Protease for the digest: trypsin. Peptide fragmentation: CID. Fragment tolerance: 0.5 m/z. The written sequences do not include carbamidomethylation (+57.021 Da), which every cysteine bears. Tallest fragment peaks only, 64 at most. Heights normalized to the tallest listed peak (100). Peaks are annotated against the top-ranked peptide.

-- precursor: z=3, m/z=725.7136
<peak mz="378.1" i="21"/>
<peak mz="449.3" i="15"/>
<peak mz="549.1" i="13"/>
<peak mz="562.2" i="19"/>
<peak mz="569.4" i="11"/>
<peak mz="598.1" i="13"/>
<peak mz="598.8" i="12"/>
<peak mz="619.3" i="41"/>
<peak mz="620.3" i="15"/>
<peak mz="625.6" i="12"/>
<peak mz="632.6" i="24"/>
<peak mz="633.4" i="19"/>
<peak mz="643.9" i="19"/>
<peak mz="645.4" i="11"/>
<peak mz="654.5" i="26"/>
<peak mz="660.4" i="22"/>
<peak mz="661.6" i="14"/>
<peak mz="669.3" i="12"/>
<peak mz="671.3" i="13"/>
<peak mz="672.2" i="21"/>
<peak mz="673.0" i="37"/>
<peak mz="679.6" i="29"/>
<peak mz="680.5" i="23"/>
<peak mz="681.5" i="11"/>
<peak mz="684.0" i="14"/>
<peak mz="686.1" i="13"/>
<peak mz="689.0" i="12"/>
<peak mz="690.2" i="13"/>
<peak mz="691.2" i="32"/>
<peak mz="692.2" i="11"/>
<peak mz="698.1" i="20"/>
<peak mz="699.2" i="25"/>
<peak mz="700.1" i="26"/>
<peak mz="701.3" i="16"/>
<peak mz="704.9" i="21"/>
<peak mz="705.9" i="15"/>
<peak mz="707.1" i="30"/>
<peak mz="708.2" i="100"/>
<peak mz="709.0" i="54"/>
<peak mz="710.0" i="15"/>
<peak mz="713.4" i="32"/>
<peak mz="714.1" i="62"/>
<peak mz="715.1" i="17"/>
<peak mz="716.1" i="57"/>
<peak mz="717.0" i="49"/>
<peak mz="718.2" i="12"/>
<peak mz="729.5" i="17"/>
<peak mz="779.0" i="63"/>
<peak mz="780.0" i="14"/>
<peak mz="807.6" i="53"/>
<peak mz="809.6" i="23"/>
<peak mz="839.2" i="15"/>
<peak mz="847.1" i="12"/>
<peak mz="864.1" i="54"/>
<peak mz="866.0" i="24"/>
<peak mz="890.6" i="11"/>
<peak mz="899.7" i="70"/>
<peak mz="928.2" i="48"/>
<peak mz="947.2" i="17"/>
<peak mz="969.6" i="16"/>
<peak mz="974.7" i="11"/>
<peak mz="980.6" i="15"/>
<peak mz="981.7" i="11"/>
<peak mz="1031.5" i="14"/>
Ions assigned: {"y4": 378.1, "y5": 449.3, "b10++": 549.1, "y6": 562.2, "y7": 619.3, "y7 M+1": 620.3, "y13++": 654.5, "b13++": 729.5, "b14++": 779.0, "b15++": 807.6, "b16++": 864.1, "b17++": 899.7, "b18++": 928.2, "y19++": 974.7, "y10": 980.6, "y10 M+1": 981.7}
Best candidate: QVVQSPDNDIVYVVGIAGSSK
Certainty: good
Not ruled out: none
Formula: C95H155N25O33 | Mass error: -1.4 ppm | Bonds covered: 10 of 20 | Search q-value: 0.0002 | Residues whose order the peaks leave open: Q1-V2, V3-N8, D9-I10, Y12-V13, S19-K21